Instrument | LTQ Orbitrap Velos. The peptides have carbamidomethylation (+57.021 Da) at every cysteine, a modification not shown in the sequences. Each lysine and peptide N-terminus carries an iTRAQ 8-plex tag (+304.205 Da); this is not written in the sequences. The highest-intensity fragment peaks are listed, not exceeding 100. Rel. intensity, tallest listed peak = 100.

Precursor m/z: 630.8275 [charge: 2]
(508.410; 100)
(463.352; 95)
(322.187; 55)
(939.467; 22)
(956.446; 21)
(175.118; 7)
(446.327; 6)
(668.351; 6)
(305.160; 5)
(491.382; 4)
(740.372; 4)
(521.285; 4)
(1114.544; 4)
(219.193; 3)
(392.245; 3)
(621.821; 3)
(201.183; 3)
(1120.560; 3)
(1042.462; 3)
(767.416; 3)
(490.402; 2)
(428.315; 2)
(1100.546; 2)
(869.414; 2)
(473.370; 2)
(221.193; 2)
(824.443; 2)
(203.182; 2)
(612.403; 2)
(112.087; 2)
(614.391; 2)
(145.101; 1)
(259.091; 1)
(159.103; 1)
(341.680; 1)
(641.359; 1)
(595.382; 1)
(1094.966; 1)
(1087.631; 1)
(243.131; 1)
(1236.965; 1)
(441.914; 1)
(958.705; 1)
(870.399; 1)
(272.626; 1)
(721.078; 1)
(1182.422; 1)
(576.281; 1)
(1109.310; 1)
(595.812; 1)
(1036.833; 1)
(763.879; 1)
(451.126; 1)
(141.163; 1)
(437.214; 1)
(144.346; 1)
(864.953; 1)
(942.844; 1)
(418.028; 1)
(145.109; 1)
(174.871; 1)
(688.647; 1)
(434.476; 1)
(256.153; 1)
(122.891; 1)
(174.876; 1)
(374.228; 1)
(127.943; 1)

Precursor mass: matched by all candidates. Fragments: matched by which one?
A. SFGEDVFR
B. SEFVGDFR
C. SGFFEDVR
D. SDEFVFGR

B, sequence SEFVGDFR.

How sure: 0.99
Explained peaks: 112.087 = imm R-NH3 | 175.118 = y1 | 305.160 = y2-NH3 | 322.187 = y2 | 392.245 = b1 | 437.214 = y3 | 521.285 = b2 | 576.281 = y5-NH3 | 621.821 = p-H2O^2+ | 668.351 = b3 | 740.372 = y6 | 767.416 = b4 | 824.443 = b5 | 869.414 = y7 | 939.467 = b6